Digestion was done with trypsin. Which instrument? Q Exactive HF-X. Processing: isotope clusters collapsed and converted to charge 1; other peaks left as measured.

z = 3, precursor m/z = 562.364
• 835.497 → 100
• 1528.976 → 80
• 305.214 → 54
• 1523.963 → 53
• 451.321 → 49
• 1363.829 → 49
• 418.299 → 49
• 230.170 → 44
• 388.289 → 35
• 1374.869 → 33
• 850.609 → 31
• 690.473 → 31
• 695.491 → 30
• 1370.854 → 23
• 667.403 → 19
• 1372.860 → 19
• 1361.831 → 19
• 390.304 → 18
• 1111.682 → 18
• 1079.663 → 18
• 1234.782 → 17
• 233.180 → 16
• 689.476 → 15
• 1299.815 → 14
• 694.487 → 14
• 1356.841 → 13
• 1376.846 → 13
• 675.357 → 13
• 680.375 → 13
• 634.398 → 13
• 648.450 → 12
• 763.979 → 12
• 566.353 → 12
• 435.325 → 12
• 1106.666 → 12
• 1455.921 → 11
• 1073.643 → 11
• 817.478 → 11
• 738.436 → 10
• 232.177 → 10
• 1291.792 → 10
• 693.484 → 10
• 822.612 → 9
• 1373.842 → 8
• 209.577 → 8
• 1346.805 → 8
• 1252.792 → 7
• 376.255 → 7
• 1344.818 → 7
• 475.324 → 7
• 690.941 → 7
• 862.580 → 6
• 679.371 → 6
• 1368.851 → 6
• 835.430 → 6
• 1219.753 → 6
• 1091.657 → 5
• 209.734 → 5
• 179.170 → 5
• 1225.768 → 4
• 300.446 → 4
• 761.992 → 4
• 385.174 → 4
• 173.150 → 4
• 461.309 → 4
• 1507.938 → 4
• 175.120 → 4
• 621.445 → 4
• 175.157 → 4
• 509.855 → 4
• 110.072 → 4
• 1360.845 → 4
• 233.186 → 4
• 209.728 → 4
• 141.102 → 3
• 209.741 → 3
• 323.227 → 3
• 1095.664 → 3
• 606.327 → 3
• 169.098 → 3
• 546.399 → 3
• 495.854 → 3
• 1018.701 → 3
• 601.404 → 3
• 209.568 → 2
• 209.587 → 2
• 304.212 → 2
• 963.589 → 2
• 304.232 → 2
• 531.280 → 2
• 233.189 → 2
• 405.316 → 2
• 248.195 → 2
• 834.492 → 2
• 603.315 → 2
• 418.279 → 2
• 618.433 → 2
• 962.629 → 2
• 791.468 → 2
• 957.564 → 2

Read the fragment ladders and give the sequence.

Charge 3+ and m/z 562.364 put the neutral mass of the precursor at 1684.070 Da.

In the y series, reading runs from the C-terminus and begins at water plus a proton (19.018):
y1 451.321: +432.303 = K(+304.21)
y2 566.353: +115.032 = D
y3 667.403: +101.050 = T
y4 738.436: +71.033 = A
y5 835.497: +97.061 = P
Last y ion to whole peptide (MH+): 849.58 = a gap that could be K(+304.21) + L/I, after taking off the terminal +304.21

b series read N-terminus first; origin at a proton (1.007):
b1 418.299: +417.292 = L/I with the terminal +304.21
b2 850.609: +432.310 = K(+304.21)
b4 1018.701: +168.092 = a gap that could be A + P
b6 1234.782: +216.081 = a gap that could be D + T, or E + S
Delta mass, final b ion to full peptide (MH+ minus water): 432.28 = K(+304.21)

Peptide: [TMTpro]-LK[TMTpro]PATDK[TMTpro] | calculated mass: 1684.070 Da. Caveat: nothing in these steps tells L from I.

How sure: very high, 99%
Peak labels: 385.174 [int PATD] | 390.304 [a(1)] | 418.299 [b(1)] | 451.321 [y(1)] | 509.855 [b(4)^2+] | 566.353 [y(2)] | 601.404 [int K[TMTpro]PA] | 634.398 [y(6)^2+] | 667.403 [y(3)] | 738.436 [y(4)] | 817.478 [y(5)-H2O] | 822.612 [a(2)] | 835.497 [y(5)] | 850.609 [b(2)] | 1018.701 [b(4)] | 1234.782 [b(6)]